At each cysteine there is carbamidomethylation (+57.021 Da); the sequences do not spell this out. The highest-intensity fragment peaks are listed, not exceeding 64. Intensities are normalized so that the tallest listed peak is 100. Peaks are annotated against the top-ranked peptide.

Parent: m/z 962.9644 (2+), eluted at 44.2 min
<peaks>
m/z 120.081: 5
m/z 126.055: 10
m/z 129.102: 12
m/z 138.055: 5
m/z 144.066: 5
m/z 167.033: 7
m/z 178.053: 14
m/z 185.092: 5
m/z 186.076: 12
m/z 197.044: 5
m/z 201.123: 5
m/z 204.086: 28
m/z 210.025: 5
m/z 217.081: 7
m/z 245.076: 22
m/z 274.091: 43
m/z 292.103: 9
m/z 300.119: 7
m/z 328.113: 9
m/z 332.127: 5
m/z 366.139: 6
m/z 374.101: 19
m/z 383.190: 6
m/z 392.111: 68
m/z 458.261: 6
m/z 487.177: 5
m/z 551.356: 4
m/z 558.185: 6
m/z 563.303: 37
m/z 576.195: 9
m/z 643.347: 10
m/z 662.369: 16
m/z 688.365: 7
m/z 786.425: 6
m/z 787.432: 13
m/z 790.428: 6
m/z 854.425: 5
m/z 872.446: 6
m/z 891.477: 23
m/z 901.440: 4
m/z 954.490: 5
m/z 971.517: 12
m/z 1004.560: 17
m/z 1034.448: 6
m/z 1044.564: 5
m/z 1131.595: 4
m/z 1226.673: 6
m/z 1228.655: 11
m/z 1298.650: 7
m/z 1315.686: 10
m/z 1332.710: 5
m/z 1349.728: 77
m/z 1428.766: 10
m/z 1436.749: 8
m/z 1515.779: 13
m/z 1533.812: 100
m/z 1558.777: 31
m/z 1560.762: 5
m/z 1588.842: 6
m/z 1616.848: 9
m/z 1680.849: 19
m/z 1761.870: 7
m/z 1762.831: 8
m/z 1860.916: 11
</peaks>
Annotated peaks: 120.081: imm(F); 185.092: internal-PS; 201.123: y2-H2O; 217.081: a2; 245.076: b2; 328.113: b3-CH4SO; 332.127: internal-M(+15.99)PS; 374.101: b3-H2O; 383.190: internal-PSPT; 392.111: b3; 458.261: internal-KESL; 558.185: b5-H2O; 563.303: y5; 576.195: b5; 643.347: internal-PSPTFL; 662.369: y6; 688.365: internal-PTFLTQ; 790.428: y7; 891.477: y8; 901.440: b16-H2O^2; 1004.560: y9; 1034.448: b9; 1332.710: y12-NH3; 1349.728: y12; 1436.749: y13; 1533.812: y14; 1616.848: y15-CH4SO; 1680.849: y15
First choice: DEM(+15.99)PSPTFLTQVKESLS (99%)
Molecular formula: C83H133N19O31S
Precursor error: +0.4 ppm
Bonds covered: 9 of 16
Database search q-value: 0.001
Protein: Apolipoprotein C-II (APOC2, P02655)
Taxon: Homo sapiens
Order taken from the database: D1-E2, P6-F8, K13-S17

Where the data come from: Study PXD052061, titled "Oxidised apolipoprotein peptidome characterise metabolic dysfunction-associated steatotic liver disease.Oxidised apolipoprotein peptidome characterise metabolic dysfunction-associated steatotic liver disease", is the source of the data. The specimen is from Homo sapiens. Conditions of this sample: material: serum. The workflow contained no protease digestion step. What were the spectra measured on? Q Exactive.